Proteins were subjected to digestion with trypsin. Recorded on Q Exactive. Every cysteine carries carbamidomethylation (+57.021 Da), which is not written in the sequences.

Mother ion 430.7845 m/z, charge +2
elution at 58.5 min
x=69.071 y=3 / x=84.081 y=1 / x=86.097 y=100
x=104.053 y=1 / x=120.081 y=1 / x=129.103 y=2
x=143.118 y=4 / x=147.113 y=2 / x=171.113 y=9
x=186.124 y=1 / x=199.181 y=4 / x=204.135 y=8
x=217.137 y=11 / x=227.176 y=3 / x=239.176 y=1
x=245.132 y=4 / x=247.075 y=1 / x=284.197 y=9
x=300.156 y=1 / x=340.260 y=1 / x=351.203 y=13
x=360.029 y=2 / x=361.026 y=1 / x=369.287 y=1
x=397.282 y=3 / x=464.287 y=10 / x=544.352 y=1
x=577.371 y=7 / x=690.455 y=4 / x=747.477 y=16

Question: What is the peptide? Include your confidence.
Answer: IGLILFGK, firm

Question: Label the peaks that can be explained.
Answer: imm(L/I) at 86.097 | y7 at 747.477 | y3 at 351.203 | y4 at 464.287 | b3 at 284.197 | b2 at 171.113 | y2 at 204.135 | y5 at 577.371 | y6 at 690.455 | LI-CO internal at 199.181 | a2 at 143.118 | b4 at 397.282 | LI internal at 227.176 | y1-H2O at 129.103 | y1 at 147.113 | y2-H2O at 186.124 | a4 at 369.287 | imm(K-NH3) at 84.081 | imm(F) at 120.081 | LIL internal at 340.260